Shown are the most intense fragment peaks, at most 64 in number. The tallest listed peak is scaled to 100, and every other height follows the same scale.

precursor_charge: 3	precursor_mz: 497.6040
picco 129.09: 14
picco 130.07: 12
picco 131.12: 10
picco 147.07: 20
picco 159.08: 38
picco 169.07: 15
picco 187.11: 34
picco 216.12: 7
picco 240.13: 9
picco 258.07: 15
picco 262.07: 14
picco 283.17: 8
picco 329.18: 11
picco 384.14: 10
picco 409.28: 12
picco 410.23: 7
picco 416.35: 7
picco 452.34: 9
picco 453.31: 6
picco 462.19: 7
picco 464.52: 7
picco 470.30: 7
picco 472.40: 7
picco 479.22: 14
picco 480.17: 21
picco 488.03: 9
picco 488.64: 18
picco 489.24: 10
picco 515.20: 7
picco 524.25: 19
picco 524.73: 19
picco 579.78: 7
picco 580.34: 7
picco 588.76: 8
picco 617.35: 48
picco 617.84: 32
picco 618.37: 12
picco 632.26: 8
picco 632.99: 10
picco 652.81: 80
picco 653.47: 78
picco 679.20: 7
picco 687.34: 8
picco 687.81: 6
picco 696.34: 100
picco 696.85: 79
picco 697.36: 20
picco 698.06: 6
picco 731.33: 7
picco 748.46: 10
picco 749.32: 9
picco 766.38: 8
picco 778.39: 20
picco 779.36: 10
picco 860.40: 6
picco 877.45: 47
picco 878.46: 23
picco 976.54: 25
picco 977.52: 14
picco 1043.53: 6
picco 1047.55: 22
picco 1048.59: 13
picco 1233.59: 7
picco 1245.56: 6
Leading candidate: VSAGEAVVNRVFDK (prob. 0.99)
Formula: C65H107N19O21 | Monoisotopic mass: 1489.7889 Da | Precursor error: +0.9 ppm | Explained intensity: 57% | Bond coverage: 11 of 13 | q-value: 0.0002 | Source protein: Proteasome subunit beta type-9 (PSMB9, P28065) | Precursor neutral mass: 1489.790 Da | Residues the ladder does not order: N9-V11
Annotated peaks:
* 129.09 = y1-H2O
* 147.07 = y1
* 159.08 = a2
* 169.07 = b2-H2O
* 187.11 = b2
* 240.13 = b3-H2O
* 258.07 = b3
* 262.07 = y2
* 409.28 = y3
* 464.52 = y13^3
* 488.64 = y8^2
* 515.20 = b6
* 524.73 = y9^2
* 579.78 = y10-H2O^2
* 588.76 = y10^2
* 617.35 = y11^2
* 652.81 = y12^2
* 687.34 = y13-H2O^2
* 696.34 = y13^2
* 778.39 = y6
* 779.36 = y6 isotope
* 860.40 = y7-NH3
* 877.45 = y7
* 878.46 = y7 isotope
* 976.54 = y8
* 977.52 = y8 isotope
* 1047.55 = y9
* 1048.59 = y9 isotope
* 1233.59 = y11

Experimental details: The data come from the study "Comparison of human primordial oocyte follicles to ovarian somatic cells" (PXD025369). Organism of origin: Homo sapiens. Experimental condition: clinical group: ovarian surgery patients. Proteolytic enzyme: trypsin. MS instrument: Orbitrap Eclipse | fragmentation: HCD. Fragment masses are of low resolution, good to about 0.5 m/z.